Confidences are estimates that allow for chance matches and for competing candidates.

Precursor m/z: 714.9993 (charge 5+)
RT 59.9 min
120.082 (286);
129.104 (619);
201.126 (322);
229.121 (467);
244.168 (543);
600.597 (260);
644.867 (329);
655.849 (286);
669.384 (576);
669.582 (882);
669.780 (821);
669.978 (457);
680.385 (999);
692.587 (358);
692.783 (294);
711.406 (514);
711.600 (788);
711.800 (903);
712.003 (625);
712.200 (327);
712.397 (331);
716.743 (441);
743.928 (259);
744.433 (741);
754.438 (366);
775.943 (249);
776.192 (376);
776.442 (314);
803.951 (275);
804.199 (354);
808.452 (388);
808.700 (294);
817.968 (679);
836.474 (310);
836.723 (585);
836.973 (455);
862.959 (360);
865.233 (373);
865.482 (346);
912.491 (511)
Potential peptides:
1. LDLEEKLFGQHLATEVIFKALTGFRNNKNPK (90%)
Modifications: none
Monoisotopic mass: 3569.9358 Da
Error: +6.8 ppm
Bonds covered: 10 of 30
Organism: Homo sapiens
Observed mass: 3569.960 Da
Stretches of unproven order: L1-D2, L3-H11, A13-E15, L21-N29, P30-K31
Peak identities: y2 = 244.17; y11(2+) = 644.87; y12(2+) = 680.39; y13(2+) = 744.43; y14(2+) = 817.97; y19(3+) = 716.74; y20(3+) = 754.44; y29(5+) = 669.38; b2 = 229.12; b11(2+) = 655.85; b12(2+) = 712.40; b15(2+) = 862.96; b16(2+) = 912.49; y1-18 = 129.10; a2 = 201.13; parent-18(5+) = 711.41; parent-17(5+) = 711.60; immonium F = 120.08; y29(5+) 13C = 669.58; y29(5+) 13C2 = 669.78; y29(5+) 13C3 = 669.98; parent-17(5+) 13C = 711.80; parent-17(5+) 13C2 = 712.00; parent-17(5+) 13C3 = 712.20

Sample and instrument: The specimen is from Homo sapiens. The peptides result from digestion with trypsin. The method of fragmentation was HCD.